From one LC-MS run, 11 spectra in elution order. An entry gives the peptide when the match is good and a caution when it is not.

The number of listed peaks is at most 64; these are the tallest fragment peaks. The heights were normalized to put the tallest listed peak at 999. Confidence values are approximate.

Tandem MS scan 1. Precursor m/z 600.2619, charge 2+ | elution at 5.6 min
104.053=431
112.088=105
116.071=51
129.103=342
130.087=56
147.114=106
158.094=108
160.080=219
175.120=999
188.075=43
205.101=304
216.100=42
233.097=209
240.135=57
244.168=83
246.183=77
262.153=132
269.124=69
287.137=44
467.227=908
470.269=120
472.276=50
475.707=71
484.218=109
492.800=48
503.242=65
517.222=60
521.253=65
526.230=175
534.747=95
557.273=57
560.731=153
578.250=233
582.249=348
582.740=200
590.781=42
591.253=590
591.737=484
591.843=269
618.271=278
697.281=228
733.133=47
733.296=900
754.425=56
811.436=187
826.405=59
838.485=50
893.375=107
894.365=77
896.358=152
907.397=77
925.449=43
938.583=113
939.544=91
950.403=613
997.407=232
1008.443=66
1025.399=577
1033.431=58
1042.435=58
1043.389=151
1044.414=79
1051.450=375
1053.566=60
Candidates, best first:
1. MTGGRDDYER (confident)
Modified residues: none
Formula: C47H74N16O19S
Cleavages seen: 7 of 9
Protein match: ArgK protein (DEACI_1921, A0A8S0XWU0)
Species: Acididesulfobacillus acetoxydans
Residues the ladder does not order: G3-R5
Fragment ions:
175.120 y1
467.227 y3
733.296 b7
950.403 y8-NH3
591.253 precursor-H2O(2+)
1025.399 b9
104.053 immonium M
1051.450 y9-NH3
582.249 y4
205.101 a2
618.271 b6
997.407 a9
697.281 y5
233.097 b2
526.230 y9-NH3(2+)
896.358 b8
484.218 y8(2+)
158.094 y1-NH3
893.375 y7-NH3
112.088 immonium R-NH3
534.747 y9(2+)
475.707 y8-NH3(2+)
503.242 b5
287.137 y2-NH3
216.100 int TGG

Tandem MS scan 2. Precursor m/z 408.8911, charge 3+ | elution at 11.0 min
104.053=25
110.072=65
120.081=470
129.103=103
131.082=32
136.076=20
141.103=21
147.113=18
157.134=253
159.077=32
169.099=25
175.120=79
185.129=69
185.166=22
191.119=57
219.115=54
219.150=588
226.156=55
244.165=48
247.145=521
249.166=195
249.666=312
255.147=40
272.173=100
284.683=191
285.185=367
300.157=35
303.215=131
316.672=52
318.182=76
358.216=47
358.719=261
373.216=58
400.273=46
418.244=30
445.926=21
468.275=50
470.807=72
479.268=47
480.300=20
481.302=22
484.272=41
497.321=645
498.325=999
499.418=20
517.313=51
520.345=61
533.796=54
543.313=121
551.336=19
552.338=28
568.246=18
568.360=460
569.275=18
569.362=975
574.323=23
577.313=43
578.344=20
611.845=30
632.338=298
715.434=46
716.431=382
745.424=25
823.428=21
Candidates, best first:
1. ASMGHLRDLPK (probable)
Modified residues: none
Formula: C52H89N17O15S
Cleavages seen: 5 of 10
Protein match: DNA topoisomerase 1 (topA, A0A8S0X0G0)
Species: Acididesulfobacillus acetoxydans
Residues the ladder does not order: G4-L9
Fragment ions:
129.103 y1-H2O
110.072 immonium H
226.156 y2-H2O
533.796 y9(2+)
468.275 y8(2+)
244.165 y2
577.313 y10(2+)
159.077 b2
131.082 a2
104.053 immonium M
147.113 y1

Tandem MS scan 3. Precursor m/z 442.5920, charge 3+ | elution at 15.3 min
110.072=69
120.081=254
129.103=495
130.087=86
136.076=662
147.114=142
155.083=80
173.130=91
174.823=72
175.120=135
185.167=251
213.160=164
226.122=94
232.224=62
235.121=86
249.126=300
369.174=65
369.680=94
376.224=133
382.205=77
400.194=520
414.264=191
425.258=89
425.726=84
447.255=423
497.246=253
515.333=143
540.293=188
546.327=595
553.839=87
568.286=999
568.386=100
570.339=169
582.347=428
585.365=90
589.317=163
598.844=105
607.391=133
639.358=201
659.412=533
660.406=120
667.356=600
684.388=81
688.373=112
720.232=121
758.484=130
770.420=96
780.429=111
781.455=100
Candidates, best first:
1. RAGDPAVLVASAAK (confident)
Modified residues: none
Formula: C57H100N18O18
Cleavages seen: 8 of 13
Protein match: UDP-glucose 4-epimerase (DEACI_2065, A0A8S0W821)
Species: Acididesulfobacillus acetoxydans
Residues the ladder does not order: R1-D4, S11-A13
Fragment ions:
568.286 b6
667.356 b7
546.327 y6
659.412 y7
400.194 b4
129.103 y1-H2O
447.255 y5
249.126 b5(2+)
497.246 b5
185.167 int VL-CO
639.358 a7
540.293 a6
213.160 int VL
147.114 y1
376.224 y4
758.484 y8
780.429 b8
130.087 y1-NH3
382.205 b8-NH3(2+)

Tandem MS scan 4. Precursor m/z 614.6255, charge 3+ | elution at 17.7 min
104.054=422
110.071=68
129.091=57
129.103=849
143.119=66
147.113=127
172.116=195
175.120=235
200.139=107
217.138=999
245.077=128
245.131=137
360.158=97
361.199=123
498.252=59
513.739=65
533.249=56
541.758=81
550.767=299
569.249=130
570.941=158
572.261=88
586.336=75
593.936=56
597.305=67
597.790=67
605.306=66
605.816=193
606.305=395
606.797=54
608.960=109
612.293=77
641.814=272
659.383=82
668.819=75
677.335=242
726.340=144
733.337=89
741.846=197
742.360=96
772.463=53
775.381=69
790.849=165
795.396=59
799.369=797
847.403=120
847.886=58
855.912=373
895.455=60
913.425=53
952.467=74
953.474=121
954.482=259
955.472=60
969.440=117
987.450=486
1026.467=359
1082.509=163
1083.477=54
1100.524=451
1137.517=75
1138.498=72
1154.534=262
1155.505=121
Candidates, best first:
1. MLDEAKQGGWNNHWR (confident)
Modified residues: none
Formula: C80H116N26O23S
Cleavages seen: 13 of 14
Protein match: D21 class N6 adenine-specific DNA methyltransferase signature (DEACI_1510, A0A8S0XW80)
Species: Acididesulfobacillus acetoxydans
Residues the ladder does not order: G9-W10
Fragment ions:
217.138 a2
799.369 y13(2+)
104.054 immonium M
855.912 y14(2+)
1026.467 y8
641.814 y10(2+)
1154.534 y9
677.335 y11(2+)
175.120 y1
741.846 y12(2+)
790.849 y13-NH3(2+)
570.941 y14(3+)
726.340 y5
245.131 b2
569.249 y9-NH3(2+)
245.077 int DE
361.199 y2
847.403 y14-NH3(2+)
969.440 y7
200.139 int AK
360.158 b3
733.337 y12-NH3(2+)
612.293 y4
1137.517 y9-NH3
668.819 y11-NH3(2+)
110.071 immonium H
513.739 y8(2+)
498.252 y3
533.249 y13(3+)
913.425 b9-NH3

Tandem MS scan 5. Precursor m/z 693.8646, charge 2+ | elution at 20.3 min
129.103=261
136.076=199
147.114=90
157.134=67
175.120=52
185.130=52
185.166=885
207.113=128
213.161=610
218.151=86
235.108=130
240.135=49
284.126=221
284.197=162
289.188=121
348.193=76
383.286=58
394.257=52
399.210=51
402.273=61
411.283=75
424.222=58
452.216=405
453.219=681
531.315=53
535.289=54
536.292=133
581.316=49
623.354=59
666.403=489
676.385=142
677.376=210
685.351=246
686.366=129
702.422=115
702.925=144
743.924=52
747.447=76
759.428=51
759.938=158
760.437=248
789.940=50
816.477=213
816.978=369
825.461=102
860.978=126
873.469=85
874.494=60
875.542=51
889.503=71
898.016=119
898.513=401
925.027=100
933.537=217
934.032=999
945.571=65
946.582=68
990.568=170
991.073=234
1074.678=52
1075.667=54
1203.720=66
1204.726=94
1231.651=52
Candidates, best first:
1. REEVPLSASWGR (possible)
Fragment ions:
685.351 precursor-NH3(2+)
873.469 y8
175.120 y1
Likely co-fragmented peptide: VLAYLDTVEKAKSKEIAAK, 3+, precursor 693.07. Ions: y1 147.114, b2 213.161, y2 218.151, b3 284.197, y3 289.188, y4 402.273, y5 531.315, y9 945.571

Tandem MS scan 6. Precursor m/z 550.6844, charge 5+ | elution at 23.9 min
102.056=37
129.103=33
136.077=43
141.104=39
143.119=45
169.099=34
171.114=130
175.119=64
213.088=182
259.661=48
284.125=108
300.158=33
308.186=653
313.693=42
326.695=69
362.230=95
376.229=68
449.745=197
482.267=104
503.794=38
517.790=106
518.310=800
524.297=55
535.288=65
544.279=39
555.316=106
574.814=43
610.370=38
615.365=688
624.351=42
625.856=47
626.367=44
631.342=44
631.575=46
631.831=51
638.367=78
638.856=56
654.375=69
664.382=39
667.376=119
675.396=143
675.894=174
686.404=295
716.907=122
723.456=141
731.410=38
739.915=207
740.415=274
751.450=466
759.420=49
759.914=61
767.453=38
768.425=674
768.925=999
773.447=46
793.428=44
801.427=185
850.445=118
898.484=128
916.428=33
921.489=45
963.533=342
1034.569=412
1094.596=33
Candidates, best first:
1. PIRPDERDYM[Oxidation]AQINEAKEFVRR (possible)
Fragment ions:
1034.569 y8
517.790 y8(2+)
175.119 y1
631.342 y10(2+)
136.077 immonium Y
574.814 y9(2+)
102.056 immonium E
Likely co-fragmented peptide: LGEVRPVPDAPPFVR, 3+, precursor 550.31. Ions: b2 171.114, b3 300.158, y4 518.310, y5 615.365, b7 751.450, y7 801.427, y8 898.484, y10 1094.596

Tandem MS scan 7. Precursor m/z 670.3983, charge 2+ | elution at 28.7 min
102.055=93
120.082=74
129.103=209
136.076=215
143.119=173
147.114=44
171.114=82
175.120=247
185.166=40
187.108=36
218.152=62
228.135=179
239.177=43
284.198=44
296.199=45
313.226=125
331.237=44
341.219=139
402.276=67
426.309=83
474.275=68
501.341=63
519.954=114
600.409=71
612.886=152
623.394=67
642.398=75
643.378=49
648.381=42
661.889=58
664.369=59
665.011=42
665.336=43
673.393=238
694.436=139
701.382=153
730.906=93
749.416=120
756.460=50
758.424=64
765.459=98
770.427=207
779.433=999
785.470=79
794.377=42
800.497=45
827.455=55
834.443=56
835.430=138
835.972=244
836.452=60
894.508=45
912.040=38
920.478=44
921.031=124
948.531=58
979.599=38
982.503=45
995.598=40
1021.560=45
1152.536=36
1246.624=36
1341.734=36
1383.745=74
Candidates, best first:
1. DVIARPLLTWR (probable)
Modified residues: none
Formula: C62H102N18O15
Cleavages seen: 5 of 10
Protein match: Sporulation protein YqfD (DEACI_1273, A0A8S0Y4Z4)
Species: Acididesulfobacillus acetoxydans
Residues the ladder does not order: V2-R5, P6-L7, L8-T9
Fragment ions:
175.120 y1
612.886 y10(2+)
765.459 b7
785.470 y6
661.889 precursor-NH3(2+)
979.599 b9
187.108 a2

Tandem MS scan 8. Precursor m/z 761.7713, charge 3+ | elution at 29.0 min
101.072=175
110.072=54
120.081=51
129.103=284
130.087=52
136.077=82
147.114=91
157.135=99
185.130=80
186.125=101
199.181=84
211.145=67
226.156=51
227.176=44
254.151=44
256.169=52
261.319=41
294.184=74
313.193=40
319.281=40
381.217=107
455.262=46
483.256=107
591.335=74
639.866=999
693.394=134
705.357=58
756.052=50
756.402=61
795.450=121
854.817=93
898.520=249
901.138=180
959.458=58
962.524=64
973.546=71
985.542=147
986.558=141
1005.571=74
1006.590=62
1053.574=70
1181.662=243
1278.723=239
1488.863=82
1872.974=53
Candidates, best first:
1. ALQPGVSAAPLPPVSPSAVQAAVR (probable)
Modified residues: none
Formula: C102H171N29O30
Cleavages seen: 7 of 23
Protein match: Small acid-soluble spore protein, alpha/beta-type, conserved site (DEACI_0550, A0A8S0W237)
Species: Acididesulfobacillus acetoxydans
Residues the ladder does not order: A1-L2, P4-A9, P10-L11, P13-V14, P16-R24
Fragment ions:
639.866 y13(2+)
898.520 y9
1181.662 y12
1278.723 y13
101.072 immonium Q
985.542 y10
795.450 b9
483.256 int PSAVQ
381.217 int PPVS
157.135 a2
1488.863 y15
185.130 b2
1005.571 b11
591.335 y12(2+)
294.184 int PPV
211.145 int PL
254.151 int PGV
313.193 b3

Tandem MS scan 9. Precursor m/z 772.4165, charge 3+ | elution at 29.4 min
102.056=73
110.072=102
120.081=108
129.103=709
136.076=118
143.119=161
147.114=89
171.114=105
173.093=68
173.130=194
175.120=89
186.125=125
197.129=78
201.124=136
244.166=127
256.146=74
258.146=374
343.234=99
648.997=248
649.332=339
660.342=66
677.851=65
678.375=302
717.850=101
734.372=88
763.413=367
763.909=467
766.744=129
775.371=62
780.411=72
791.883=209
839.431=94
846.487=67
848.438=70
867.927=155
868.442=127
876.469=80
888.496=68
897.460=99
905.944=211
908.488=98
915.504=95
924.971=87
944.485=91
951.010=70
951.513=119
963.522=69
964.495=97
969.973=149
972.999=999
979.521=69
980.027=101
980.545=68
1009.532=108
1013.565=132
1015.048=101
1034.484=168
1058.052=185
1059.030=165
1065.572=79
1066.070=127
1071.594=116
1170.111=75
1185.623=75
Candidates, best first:
1. SLGIPLGKDDRDGAFLNEIER (probable)
Modified residues: none
Formula: C100H163N29O34
Cleavages seen: 8 of 20
Protein match: Glycosyl transferase (DEACI_0993, A0A8S0X3S9)
Species: Acididesulfobacillus acetoxydans
Residues the ladder does not order: S1-L2, P5-L6, G7-K8, D10-L16, N17-E20
Fragment ions:
972.999 y17(2+)
258.146 b3
173.130 a2
1058.052 y19(2+)
867.927 y15(2+)
201.124 b2
120.081 immonium F
717.850 y12(2+)
175.120 y1
876.469 b17-H2O(2+)
102.056 immonium E
979.521 b10-NH3
660.342 y5
775.371 y13(2+)

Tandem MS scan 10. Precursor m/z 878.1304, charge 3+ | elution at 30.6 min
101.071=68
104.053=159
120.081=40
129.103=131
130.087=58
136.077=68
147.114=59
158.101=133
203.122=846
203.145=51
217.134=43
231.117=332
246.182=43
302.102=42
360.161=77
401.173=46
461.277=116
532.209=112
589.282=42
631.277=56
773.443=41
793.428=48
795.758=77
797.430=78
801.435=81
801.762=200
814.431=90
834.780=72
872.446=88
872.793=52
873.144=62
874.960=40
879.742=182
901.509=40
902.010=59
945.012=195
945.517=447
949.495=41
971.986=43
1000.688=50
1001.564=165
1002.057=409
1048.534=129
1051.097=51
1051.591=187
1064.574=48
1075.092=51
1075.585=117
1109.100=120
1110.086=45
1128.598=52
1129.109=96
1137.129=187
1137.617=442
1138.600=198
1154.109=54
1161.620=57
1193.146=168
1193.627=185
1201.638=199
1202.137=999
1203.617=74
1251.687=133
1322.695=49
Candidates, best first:
1. MVEGDVISQEVRKLGLSTNDSQVK (probable)
Modified residues: none
Formula: C110H190N32O40S
Cleavages seen: 11 of 23
Residues the ladder does not order: M1-V2, G4-D5, Q9-K13, G15-D20, S21-Q22
Fragment ions:
203.122 a2
231.117 b2
1201.638 y22(2+)
945.012 y17(2+)
1137.129 y21(2+)
1193.146 y22-NH3(2+)
1001.564 y18(2+)
104.053 immonium M
129.103 y1-H2O
1048.534 y10
461.277 y4
532.209 b5
1129.109 y21-NH3(2+) 13C
872.446 precursor-NH3(3+)
360.161 b3
101.071 immonium Q
147.114 y1
902.010 y16(2+) 13C
130.087 y1-NH3
1161.620 y11
631.277 b6
1128.598 y21-NH3(2+)
1051.097 y19(2+)
246.182 y2
302.102 int EGD
901.509 y16(2+)

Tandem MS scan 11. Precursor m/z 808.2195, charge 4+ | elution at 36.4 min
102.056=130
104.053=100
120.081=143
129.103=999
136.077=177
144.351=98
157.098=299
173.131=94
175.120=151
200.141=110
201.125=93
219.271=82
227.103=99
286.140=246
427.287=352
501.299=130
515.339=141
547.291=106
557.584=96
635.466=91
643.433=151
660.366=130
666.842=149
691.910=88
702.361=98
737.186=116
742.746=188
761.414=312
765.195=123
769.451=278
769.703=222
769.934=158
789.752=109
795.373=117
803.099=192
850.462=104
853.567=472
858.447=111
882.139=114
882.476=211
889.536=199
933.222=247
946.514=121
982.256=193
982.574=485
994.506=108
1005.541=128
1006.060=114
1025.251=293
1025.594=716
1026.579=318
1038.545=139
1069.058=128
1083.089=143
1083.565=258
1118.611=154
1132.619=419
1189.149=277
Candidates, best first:
1. GVEFGEIVIPPRRVEDEELVLPLKQVIR (probable)
Modified residues: none
Formula: C147H245N39O42
Cleavages seen: 9 of 27
Protein match: PSP1 C-terminal domain protein (DEACI_0501, A0A8S0XUY7)
Species: Acididesulfobacillus acetoxydans
Residues the ladder does not order: G1-V2, G5-L19, P22-L23, Q25-I27
Fragment ions:
129.103 a2
1025.594 y26(3+) 13C
853.567 y7
1132.619 b20(2+)
427.287 y7(2+)
157.098 b2
1025.251 y26(3+)
1189.149 b21(2+)
933.222 y24(3+)
286.140 b3
982.256 y25(3+)
175.120 y1
643.433 y5
120.081 immonium F
1083.089 b19(2+)
515.339 y4
102.056 immonium E

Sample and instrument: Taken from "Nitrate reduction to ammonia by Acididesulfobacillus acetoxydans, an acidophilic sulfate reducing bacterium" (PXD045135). The sample material stems from Acididesulfobacillus acetoxydans. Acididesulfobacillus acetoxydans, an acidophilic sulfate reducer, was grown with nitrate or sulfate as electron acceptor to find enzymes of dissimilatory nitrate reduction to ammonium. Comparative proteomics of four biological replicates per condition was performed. Cells sonicated, proteins reduced, alkylated, captured by protein aggregation capture, trypsin digested, C8 cleanup; nanoLC EASY-nLC1000 C18 50 min gradient, Orbitrap Exploris 480 DDA, MaxQuant LFQ. The sample: strain: DSM 29876; material: cells; medium: anoxic basal medium with glycerol and yeast extract; time: mid-exponential phase; treatment: sulfate as electron acceptor (20 mM sulfate). Enzyme: trypsin. How were the spectra acquired? On Orbitrap Exploris 480, using HCD.